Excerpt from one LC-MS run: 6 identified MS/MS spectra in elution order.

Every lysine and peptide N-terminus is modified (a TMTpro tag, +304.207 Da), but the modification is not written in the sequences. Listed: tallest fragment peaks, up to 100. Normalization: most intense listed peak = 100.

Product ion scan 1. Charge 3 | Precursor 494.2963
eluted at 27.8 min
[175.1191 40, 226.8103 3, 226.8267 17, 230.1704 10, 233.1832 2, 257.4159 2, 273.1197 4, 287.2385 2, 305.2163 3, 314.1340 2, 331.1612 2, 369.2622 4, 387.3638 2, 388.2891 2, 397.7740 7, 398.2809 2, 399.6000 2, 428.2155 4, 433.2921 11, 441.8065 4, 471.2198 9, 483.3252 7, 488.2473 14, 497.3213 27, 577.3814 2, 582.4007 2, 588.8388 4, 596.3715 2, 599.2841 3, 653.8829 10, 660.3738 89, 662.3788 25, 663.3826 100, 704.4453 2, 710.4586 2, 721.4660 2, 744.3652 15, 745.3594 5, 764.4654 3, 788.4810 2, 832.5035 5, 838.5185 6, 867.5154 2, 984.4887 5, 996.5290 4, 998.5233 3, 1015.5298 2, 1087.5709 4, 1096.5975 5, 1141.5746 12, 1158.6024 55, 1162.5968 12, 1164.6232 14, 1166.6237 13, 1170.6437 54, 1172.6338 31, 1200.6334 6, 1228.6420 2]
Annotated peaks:
m/z 175.12: y1 +R
m/z 488.25: y4 +PTD
m/z 744.37: y7 +GAQ
m/z 369.26: b1++ +K
m/z 397.77: b2++ +G
m/z 433.29: b3++ +A
m/z 497.32: b4++ +Q
m/z 596.37: b6++ +PT
m/z 653.88: b7++ +D
m/z 273.12: y2-NH3
m/z 471.22: y4-NH3
m/z 599.28: y5-NH3
m/z 314.13: int PTD
m/z 305.22: cleaved tag
Peptide candidates: {"KGAQPTDR": 0.98}
Chemical formula: C51[13C]14H111N15[15N]4O19 | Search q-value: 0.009 | Protein match: Small ribosomal subunit protein bS16 (rpsP, P62227) | Neutral mass: 1479.867 Da

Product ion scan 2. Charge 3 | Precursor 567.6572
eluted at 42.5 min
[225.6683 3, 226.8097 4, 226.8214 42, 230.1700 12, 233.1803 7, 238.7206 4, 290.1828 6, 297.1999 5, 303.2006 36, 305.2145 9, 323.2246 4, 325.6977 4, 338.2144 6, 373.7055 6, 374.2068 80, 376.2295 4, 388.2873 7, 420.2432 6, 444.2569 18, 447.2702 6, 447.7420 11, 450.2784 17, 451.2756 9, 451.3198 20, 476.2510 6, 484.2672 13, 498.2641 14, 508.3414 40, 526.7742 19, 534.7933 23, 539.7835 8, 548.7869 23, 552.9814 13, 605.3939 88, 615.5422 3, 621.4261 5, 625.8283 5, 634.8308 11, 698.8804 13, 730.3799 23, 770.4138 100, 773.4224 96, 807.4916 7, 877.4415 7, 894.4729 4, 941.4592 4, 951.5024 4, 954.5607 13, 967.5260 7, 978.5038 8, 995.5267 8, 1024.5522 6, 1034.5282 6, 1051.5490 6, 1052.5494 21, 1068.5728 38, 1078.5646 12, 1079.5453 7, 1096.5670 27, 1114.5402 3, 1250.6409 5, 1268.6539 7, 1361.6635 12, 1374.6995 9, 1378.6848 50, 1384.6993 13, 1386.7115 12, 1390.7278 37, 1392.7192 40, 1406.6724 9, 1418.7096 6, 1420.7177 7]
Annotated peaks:
m/z 451.32: y1 +K
m/z 508.34: y2 +G
m/z 605.39: y3 +P
m/z 303.20: y3++
m/z 807.49: y5 +TT
m/z 954.56: y6 +F
m/z 374.21: b4++
m/z 894.47: b5 +F
m/z 447.74: b5++
m/z 995.53: b6 +T
m/z 498.26: b6++
m/z 1096.57: b7 +T
m/z 548.79: b7++
m/z 1250.64: b9 +PG
m/z 625.83: b9++
m/z 1052.55: y7-NH3
m/z 526.77: y7-NH3++
m/z 730.38: b4-NH3
m/z 877.44: b5-NH3
m/z 978.50: b6-NH3
m/z 1078.56: b7-H2O
m/z 1079.55: b7-NH3
m/z 539.78: b7-H2O++
m/z 967.53: a6
m/z 1068.57: a7
m/z 305.21: cleaved tag
Peptide candidates: {"NRGDFTTPGK": 0.99}
Chemical formula: C62[13C]14H123N17[15N]4O22 | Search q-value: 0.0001 | Protein match: Glutamine--tRNA ligase (glnS, Q6MN89) | Neutral mass: 1699.950 Da

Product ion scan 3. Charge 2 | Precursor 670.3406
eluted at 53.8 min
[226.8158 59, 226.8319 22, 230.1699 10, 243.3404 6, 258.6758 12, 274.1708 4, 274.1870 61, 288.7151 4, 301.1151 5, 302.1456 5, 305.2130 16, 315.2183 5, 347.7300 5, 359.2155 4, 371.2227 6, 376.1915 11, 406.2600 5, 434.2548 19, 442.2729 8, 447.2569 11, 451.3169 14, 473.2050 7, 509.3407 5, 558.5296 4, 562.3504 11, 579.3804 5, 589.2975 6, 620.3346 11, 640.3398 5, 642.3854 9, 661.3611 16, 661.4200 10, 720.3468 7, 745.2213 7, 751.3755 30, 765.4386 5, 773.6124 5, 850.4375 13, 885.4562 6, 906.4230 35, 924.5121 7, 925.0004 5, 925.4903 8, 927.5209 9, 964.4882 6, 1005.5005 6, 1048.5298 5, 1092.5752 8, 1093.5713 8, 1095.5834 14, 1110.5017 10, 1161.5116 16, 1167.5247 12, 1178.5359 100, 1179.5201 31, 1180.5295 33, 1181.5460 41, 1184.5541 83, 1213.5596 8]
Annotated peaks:
m/z 376.19: y4
m/z 589.30: y6 +VN
m/z 720.35: y7 +M
m/z 906.42: y8 +W
m/z 434.25: b1 +E
m/z 620.33: b2 +W
m/z 751.38: b3 +M
m/z 850.44: b4 +V
m/z 964.49: b5 +N
m/z 302.15: y3-NH3
m/z 473.21: y5-NH3
m/z 406.26: a1
m/z 305.21: cleaved tag
Peptide candidates: {"EWMVNGSGR": 0.99}
Chemical formula: C51[13C]7H91N15[15N]2O17S | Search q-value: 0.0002 | Protein match: Uncharacterized protein (Bd2932, Q6MJ51) | Neutral mass: 1338.667 Da

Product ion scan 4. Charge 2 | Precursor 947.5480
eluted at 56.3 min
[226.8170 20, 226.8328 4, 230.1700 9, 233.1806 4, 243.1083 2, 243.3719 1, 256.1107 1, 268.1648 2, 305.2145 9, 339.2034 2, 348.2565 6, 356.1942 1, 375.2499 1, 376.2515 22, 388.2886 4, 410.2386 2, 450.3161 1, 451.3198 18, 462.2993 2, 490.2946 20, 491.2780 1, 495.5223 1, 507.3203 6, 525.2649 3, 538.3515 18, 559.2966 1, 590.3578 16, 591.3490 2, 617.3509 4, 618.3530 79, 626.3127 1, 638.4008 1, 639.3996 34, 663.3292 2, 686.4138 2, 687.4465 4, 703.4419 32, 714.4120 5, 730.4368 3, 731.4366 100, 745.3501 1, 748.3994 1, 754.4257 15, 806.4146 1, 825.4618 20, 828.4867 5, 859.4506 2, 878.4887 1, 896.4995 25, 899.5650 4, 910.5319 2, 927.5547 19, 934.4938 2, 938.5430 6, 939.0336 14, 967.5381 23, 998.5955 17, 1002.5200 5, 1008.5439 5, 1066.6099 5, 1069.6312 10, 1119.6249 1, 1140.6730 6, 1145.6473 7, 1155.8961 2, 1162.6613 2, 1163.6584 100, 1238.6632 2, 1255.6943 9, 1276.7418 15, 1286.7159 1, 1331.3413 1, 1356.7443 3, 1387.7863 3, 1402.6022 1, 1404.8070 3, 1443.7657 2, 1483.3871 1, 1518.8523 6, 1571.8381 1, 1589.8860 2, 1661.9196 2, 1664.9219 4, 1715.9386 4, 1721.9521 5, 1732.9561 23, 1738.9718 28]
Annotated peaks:
m/z 451.32: y1 +K
m/z 538.35: y2 +S
m/z 639.40: y3 +T
m/z 754.43: y4 +D
m/z 825.46: y5 +A
m/z 896.50: y6 +A
m/z 967.54: y7 +A
m/z 1066.61: y8 +V
m/z 1163.66: y9 +P
m/z 1276.74: y10 +L
m/z 1404.81: y11 +Q
m/z 1518.85: y12 +N
m/z 376.25: b1 +A
m/z 490.29: b2 +N
m/z 618.35: b3 +Q
m/z 731.44: b4 +L
m/z 828.49: b5 +P
m/z 927.55: b6 +V
m/z 998.60: b7 +A
m/z 1069.63: b8 +A
m/z 1140.67: b9 +A
m/z 1255.69: b10 +D
m/z 1356.74: b11 +T
m/z 1443.77: b12 +S
m/z 878.49: y6-H2O
m/z 1145.65: y9-H2O
m/z 1387.79: y11-NH3
m/z 714.41: b4-NH3
m/z 910.53: b6-NH3
m/z 1238.66: b10-NH3
m/z 348.26: a1
m/z 462.30: a2
m/z 590.36: a3
m/z 703.44: a4
m/z 899.57: a6
m/z 938.54: prec-H2O++
m/z 939.03: prec-NH3++
m/z 243.11: int NQ
m/z 268.16: int PVA
m/z 339.20: int QLP
m/z 356.19: int NQL
m/z 410.24: int PVAAA
m/z 525.26: int PVAAAD
m/z 305.21: cleaved tag
Peptide candidates: {"ANQLPVAAADTSK": 0.99}
Chemical formula: C70[13C]14H142N18[15N]4O26 | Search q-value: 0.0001 | Protein match: Electron transfer flavoprotein subunit alpha (etfA, Q6MRQ3) | Neutral mass: 1893.081 Da

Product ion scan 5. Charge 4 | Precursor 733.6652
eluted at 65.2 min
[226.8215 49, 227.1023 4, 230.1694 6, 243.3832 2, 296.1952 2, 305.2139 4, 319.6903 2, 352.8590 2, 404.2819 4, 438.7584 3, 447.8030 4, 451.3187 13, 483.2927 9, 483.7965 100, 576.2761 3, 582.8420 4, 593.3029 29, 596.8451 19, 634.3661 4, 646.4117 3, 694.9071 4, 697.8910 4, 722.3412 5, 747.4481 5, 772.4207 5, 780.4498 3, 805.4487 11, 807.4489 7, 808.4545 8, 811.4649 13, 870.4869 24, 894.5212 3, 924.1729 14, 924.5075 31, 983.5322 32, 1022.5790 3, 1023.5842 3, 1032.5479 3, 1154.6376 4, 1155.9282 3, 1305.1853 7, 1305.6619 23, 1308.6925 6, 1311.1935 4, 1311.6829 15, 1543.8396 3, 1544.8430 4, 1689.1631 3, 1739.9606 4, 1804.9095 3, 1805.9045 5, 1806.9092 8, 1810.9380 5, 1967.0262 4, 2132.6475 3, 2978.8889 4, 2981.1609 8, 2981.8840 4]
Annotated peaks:
m/z 593.30: y5
m/z 722.34: y6 +E
m/z 1154.64: y7 +K
m/z 634.37: y8++ +I
m/z 1543.84: y10 +FE
m/z 772.42: y10++
m/z 1739.96: y12 +PV
m/z 870.49: y12++
m/z 983.53: y14++ +PE
m/z 483.80: b3++ +KND
m/z 596.85: b5++ +PE
m/z 694.91: b7++ +PV
m/z 780.45: b12+++
m/z 576.28: y5-NH3
m/z 1032.55: y15-NH3++
m/z 227.10: int PE
m/z 305.21: cleaved tag
m/z 1544.84: y10 iso1
Peptide candidates: {"KNDPEPVFEIKEPGTYR": 0.90}
Chemical formula: C115[13C]21H214N26[15N]6O38 | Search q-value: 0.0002 | Protein match: Uncharacterized protein (Bd3832, Q6MGT9) | Neutral mass: 2930.632 Da

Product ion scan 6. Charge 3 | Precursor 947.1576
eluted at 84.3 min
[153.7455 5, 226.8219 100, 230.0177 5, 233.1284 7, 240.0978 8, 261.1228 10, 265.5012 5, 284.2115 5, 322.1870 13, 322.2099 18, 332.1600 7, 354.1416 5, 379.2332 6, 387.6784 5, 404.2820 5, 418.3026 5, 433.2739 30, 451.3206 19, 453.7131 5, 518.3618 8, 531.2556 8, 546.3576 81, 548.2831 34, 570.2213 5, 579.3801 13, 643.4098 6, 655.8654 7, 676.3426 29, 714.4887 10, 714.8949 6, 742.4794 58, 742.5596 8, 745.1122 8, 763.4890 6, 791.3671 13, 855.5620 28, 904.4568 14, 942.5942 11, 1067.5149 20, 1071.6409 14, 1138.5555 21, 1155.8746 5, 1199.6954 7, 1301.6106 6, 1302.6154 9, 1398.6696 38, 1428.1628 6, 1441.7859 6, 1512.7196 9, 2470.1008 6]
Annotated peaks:
m/z 322.19: y2 +FR
m/z 548.28: y4 +PE
m/z 676.34: y5 +Q
m/z 791.37: y6 +D
m/z 904.46: y7 +L
m/z 1067.51: y8 +Y
m/z 1138.56: y9 +A
m/z 1301.61: y10 +Y
m/z 1398.67: y11 +P
m/z 1512.72: y12 +N
m/z 433.27: b1 +Q
m/z 546.36: b2 +I
m/z 643.41: b3 +P
m/z 742.48: b4 +V
m/z 855.56: b5 +L
m/z 942.59: b6 +S
m/z 1071.64: b7 +E
m/z 1199.70: b8 +Q
m/z 1441.79: b10 +QN
m/z 531.26: y4-NH3
m/z 387.68: y6-NH3++
m/z 518.36: a2
m/z 714.49: a4
m/z 233.13: int PY-CO
m/z 261.12: int PY
m/z 332.16: int PYA
m/z 1302.62: y10 iso1
Peptide candidates: {"QIPVLSEQQNPYAYLDQPEFR": 0.99}
Chemical formula: C123[13C]7H196N30[15N]2O39 | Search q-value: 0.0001 | Protein match: Cation transport ATPase, E1-E2 family (Bd2609, Q6MK07) | Neutral mass: 2838.451 Da

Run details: Sample source (organism): Bdellovibrio bacteriovorus HD100. Cell pellets boiled in SDS/DTT, SP3 cleanup, trypsin digestion, TMTpro 18-plex labelling with pooled reference, high-pH reversed-phase prefractionation into 9 pools, nano-LC C18 DDA on Orbitrap with HCD. Sample conditions: strain: HD100 and K-12 MG1655; material: cell pellet; genotype: wild type; medium: Ca/HEPES buffer. The digesting enzyme was trypsin. Spectra were acquired on Orbitrap Fusion Lumos.